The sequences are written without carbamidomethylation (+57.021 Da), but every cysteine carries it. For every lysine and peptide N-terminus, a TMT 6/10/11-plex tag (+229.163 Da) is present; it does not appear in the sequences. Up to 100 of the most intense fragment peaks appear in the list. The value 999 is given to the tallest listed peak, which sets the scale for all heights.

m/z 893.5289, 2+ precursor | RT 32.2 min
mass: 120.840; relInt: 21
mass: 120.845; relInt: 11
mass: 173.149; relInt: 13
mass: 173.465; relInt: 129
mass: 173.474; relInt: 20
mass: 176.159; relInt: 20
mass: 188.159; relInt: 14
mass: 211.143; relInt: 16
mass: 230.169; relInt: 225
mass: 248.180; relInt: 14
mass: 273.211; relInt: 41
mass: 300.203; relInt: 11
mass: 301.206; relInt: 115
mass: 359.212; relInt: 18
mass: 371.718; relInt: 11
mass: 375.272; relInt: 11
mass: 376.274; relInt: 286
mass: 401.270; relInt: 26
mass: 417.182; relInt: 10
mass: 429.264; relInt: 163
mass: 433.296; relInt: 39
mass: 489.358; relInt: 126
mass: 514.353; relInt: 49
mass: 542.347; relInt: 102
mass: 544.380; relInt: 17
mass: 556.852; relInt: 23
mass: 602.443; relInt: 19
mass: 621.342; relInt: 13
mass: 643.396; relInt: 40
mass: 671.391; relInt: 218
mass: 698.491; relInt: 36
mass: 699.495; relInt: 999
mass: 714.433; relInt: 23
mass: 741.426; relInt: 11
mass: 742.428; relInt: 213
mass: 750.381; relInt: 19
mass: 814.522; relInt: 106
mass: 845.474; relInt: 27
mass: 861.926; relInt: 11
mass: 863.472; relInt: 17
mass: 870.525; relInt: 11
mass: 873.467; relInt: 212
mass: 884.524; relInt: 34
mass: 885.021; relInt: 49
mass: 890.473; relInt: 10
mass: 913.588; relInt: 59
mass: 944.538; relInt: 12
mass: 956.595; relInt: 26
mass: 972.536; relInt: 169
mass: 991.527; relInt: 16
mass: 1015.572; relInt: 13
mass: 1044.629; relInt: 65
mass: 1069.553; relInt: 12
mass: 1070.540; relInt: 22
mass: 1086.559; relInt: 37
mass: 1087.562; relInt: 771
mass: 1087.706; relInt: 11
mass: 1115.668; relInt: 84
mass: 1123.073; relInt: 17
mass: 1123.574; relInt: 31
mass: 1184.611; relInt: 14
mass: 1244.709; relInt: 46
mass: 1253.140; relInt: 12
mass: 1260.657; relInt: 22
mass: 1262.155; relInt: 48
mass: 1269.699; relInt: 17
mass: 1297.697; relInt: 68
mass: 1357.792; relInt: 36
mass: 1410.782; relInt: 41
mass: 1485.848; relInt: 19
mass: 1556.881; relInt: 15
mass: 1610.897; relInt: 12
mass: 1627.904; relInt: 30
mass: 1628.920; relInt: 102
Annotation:
  211.143 int(PL)
  230.169 intact tag
  273.211 a1
  301.206 b1
  376.274 y1
  401.270 a2
  417.182 int(AMVD)
  429.264 b2
  489.358 y2
  514.353 a3
  542.347 b3
  602.443 y3
  643.396 a4
  671.391 b4
  699.495 y4
  714.433 a5
  742.428 b5
  814.522 y5
  845.474 a6
  873.467 b6
  884.524 p-H2O++
  885.021 p-NH3++
  913.588 y6
  944.538 a7
  972.536 b7
  1044.629 y7
  1069.553 b8-H2O
  1070.540 b8-NH3
  1087.562 b8
  1115.668 y8
  1184.611 b9
  1244.709 y9
  1269.699 a10
  1297.697 b10
  1357.792 y10
  1410.782 b11
  1485.848 y11
Putative IDs:
1. AQLEAMVDPLIK | high, 99%
Formula: C75[13C]8H142N16[15N]2O22S | Calculated mass: 1785.0476 Da | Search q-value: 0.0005 | Species: Chaetomium thermophilum | Residues whose order the peaks leave open: none

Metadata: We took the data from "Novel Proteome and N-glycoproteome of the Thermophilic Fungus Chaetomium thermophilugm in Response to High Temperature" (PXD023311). This sample is of Thermochaetoides thermophila origin. Conditions of this sample: strain: CGMCC 3.17990; material: mycelium; medium: CCM medium; time: 3 days growth; temperature: 30, 50 and 55 °C mixed in one TMT set; fraction: 5. Protein digestion was performed with trypsin. Acquired on Q Exactive Plus with HCD.